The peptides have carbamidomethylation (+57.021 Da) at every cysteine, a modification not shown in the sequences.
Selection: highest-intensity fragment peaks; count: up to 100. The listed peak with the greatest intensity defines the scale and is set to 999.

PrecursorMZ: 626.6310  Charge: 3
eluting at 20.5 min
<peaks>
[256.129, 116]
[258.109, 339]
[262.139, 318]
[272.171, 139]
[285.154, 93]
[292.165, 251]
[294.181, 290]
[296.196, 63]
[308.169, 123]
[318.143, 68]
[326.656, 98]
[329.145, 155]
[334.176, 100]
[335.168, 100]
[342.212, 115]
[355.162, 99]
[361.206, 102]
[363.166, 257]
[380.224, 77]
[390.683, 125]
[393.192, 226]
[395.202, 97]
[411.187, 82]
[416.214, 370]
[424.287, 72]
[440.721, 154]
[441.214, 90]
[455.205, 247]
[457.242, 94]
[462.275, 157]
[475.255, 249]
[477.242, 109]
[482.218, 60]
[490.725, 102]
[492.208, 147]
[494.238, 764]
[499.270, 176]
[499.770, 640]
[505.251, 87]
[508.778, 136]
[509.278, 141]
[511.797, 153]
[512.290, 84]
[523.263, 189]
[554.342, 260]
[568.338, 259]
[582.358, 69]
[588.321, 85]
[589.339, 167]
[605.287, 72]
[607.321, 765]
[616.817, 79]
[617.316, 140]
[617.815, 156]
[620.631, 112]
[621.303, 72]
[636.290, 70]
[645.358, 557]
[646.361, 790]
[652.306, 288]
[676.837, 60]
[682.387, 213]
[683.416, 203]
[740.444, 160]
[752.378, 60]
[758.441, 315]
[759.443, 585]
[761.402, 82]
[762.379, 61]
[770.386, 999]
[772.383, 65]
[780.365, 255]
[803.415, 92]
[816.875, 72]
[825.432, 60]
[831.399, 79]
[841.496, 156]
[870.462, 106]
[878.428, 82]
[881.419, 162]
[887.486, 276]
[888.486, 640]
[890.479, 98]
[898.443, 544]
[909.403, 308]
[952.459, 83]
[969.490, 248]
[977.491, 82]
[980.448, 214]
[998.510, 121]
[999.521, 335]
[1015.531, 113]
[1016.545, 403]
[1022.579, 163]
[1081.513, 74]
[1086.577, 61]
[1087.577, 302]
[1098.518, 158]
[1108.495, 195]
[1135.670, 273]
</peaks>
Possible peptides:
1) GHLSQEQEAQYLTSMR (99%)
Modified residues: none
Chemical formula: C78H124N24O28S
Precursor mass error: -1.4 ppm
Protein match: Glutamine--fructose-6-phosphate aminotransferase [isomerizing] (glmS, Q1DF02)
Location: 451-466
Organism: Myxococcus xanthus
Residues whose order the peaks leave open: G1-L3, S14-R16
Peak labels:
770.386 → y6
607.321 → y5
494.238 → y4
898.443 → y7
262.139 → b5++
909.403 → b8
652.306 → b6
780.365 → b7
969.490 → y8
455.205 → b8++
393.192 → y3
980.448 → b9
1108.495 → b10
523.263 → b5
881.419 → y7-NH3
1098.518 → y9
329.145 → internal QEA
440.721 → y7-H2O++
390.683 → b7++
308.169 → b3
620.631 → parent-H2O+++
490.725 → b9++
326.656 → b6++
395.202 → b4
441.214 → y7-NH3++
505.251 → b5-H2O
952.459 → y8-NH3
1081.513 → y9-NH3
605.287 → y10-NH3++
636.290 → b11++
318.143 → b6-NH3++
482.218 → b9-NH3++
752.378 → y6-H2O
Probable second peptide in the scan: YAQELGLNVDK, 2+, precursor 625.32. Ions: y3 361.206, b3 363.166, b4 492.208, y6 645.358, y7 758.441, y8 887.486, y10 1086.577

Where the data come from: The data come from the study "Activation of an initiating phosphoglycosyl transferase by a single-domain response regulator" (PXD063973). Organism(s): Myxococcus xanthus DK 1622. Sample conditions: strain: DK1622 background; material: cells. The proteins underwent trypsin digestion. Instrument: Orbitrap Exploris 480, HCD.